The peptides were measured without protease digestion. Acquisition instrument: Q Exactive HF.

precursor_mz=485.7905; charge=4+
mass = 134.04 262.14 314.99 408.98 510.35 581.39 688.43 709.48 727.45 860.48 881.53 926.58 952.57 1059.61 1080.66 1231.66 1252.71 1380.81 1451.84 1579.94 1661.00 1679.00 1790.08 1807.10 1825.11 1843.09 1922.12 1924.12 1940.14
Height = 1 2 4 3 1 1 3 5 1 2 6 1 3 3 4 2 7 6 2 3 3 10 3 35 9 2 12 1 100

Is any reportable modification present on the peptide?
Negative.

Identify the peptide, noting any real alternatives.
* PKRKAKGDAKGDKAKVKD (99%)

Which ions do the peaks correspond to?
134.04 (y_1), 262.14 (y_2), 688.43 (y_6), 860.48 (y_8), 1059.61 (y_10), 1231.66 (y_12), 1843.09 (y_17), 510.35 (b_4), 581.39 (b_5), 709.48 (b_6), 881.53 (b_8), 952.57 (b_9), 1080.66 (b_10), 1252.71 (b_12), 1380.81 (b_13), 1451.84 (b_14), 1579.94 (b_15), 1679.00 (b_16), 1807.10 (b_17), 1661.00 (b_16-H2O), 1790.08 (b_17-NH3), 1940.14 (prec)

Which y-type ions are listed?
y1, y2, y6, y8, y10, y12 and y17.